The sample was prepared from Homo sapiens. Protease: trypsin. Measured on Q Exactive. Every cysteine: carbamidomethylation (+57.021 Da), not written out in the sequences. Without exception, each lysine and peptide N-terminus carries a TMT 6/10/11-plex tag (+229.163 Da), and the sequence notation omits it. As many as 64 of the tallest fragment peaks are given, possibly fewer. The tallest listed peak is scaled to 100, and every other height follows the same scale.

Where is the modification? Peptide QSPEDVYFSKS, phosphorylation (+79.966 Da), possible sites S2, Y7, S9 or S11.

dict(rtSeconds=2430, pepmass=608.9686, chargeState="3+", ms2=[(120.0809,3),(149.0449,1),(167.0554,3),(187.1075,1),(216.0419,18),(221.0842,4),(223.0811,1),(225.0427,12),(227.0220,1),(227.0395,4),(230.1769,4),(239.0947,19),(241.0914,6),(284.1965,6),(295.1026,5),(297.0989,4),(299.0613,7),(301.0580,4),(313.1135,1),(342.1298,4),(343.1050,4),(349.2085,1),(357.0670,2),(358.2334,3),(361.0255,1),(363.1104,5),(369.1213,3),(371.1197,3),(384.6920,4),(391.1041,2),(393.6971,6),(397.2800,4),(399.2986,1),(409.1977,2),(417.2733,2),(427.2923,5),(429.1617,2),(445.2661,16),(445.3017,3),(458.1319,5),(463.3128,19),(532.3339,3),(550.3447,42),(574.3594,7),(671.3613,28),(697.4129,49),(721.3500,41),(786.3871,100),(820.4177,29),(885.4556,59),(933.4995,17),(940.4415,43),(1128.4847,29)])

Compatible with y3 at 550.3447, y4 at 697.4129 and b7 at 1128.4847: Y7. Not compatible: S9. Agreement with y3 at 550.3447, y4 at 697.4129 and b7 at 1128.4847 is found for Y7 but not for S11. Evidence: b5 at 786.3871, b6 at 885.4556 and y5 at 940.4415. Fits Y7. Does not fit S2. The site of modification is Y7; the peptide is QSPEDVY[Phospho]FSKS.

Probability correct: 99%
Assignments: F immonium at 120.0809 | Y(ph) immonium at 216.0419 | internal PED at 342.1298 | internal VY[Phospho] at 343.1050 | y4++ at 349.2085 | b1 at 358.2334 | a2 at 417.2733 | internal SPED at 429.1617 | b2 at 445.2661 | y2-H2O at 445.3017 | internal DVY[Phospho] at 458.1319 | y2 at 463.3128 | y3-H2O at 532.3339 | y3 at 550.3447 | b4 at 671.3613 | y4 at 697.4129 | b5 at 786.3871 | b6 at 885.4556 | y5 at 940.4415 | b7 at 1128.4847